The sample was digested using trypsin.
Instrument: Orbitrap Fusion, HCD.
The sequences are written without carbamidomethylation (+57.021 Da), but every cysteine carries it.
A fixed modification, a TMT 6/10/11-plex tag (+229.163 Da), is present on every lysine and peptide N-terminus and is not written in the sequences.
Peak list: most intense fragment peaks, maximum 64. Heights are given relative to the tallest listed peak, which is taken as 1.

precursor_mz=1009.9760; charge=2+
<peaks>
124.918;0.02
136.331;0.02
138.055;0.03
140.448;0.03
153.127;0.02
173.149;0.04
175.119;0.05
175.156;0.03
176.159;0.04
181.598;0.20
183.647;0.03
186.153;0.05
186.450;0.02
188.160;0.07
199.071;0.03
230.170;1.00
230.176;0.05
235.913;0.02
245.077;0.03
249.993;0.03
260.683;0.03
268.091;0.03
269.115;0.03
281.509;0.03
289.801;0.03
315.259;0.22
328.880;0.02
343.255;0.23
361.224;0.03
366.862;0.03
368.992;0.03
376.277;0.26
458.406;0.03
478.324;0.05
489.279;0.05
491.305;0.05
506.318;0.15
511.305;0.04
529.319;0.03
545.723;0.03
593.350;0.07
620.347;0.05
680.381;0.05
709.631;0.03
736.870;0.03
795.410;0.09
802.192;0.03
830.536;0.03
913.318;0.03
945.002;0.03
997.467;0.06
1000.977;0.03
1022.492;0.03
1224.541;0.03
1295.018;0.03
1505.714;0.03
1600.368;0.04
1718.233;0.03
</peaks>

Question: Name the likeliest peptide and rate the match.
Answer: IYSSDSDEGSEEDK, almost certain

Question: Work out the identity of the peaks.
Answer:
376.28  y1
491.31  y2
620.35  y3
1022.49  y7
1224.54  y9
343.26  b1
506.32  b2
593.35  b3
680.38  b4
795.41  b5
997.47  b7
315.26  a1
478.32  a2
1000.98  precursor-H2O++
230.17  whole tag

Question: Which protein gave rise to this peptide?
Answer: RNA polymerase-associated protein LEO1 (Leo1, Q641X2), residues 617 to 630.